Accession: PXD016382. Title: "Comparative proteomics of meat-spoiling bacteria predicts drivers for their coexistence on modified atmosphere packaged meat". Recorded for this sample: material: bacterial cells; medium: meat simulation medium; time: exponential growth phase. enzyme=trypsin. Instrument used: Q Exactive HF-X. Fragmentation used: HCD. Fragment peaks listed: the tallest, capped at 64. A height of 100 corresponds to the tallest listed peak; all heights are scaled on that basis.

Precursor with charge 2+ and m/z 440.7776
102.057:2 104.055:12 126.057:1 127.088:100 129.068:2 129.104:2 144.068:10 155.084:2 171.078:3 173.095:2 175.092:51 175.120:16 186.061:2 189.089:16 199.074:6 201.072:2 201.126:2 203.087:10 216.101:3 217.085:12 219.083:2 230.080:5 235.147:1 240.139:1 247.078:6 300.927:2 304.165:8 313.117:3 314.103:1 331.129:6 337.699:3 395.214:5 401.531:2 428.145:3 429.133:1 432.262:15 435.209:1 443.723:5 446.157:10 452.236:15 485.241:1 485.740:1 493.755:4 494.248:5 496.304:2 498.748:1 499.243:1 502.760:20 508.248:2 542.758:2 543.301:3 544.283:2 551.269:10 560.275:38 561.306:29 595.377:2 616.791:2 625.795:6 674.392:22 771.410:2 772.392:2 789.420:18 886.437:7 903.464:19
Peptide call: TAIVIAHR [90%]
Explained intensity: 7%
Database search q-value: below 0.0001
Matched peaks: {"175.12": "y1", "496.30": "y4", "595.38": "y5", "173.10": "b2", "240.14": "y4-NH3(2+)", "155.08": "b2-H2O", "432.26": "prec-NH3(2+)"}